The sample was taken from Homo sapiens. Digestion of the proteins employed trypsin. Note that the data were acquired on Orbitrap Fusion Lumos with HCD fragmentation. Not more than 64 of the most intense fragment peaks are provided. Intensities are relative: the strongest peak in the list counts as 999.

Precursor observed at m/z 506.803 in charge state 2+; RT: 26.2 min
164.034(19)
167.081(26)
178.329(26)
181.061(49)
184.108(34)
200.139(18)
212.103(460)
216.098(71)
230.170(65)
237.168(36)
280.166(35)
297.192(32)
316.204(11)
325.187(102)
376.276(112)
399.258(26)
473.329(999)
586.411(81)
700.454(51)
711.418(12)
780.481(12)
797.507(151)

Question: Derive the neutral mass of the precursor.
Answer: It is 1011.591 Da, since (m/z − 1.00728) × 2 gives that value.

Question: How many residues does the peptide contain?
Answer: It contains 7 residues.

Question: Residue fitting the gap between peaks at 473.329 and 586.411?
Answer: Taking the difference yields 113.082, in agreement with leucine or isoleucine (L/I), residue mass 113.084.

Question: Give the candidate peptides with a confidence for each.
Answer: SQPNIPK[TMT6plex]
Chance of being right: 0.99
Not ruled out: none found

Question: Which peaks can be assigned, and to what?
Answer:
  184.108 internal PN-CO
  212.103 internal PN
  216.098 b2
  230.170 intact tag
  325.187 internal PNI
  376.276 y1
  399.258 y5²⁺
  473.329 y2
  586.411 y3
  700.454 y4
  780.481 y5-NH3
  797.507 y5

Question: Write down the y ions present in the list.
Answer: y1, y2, y3, y4 and y5.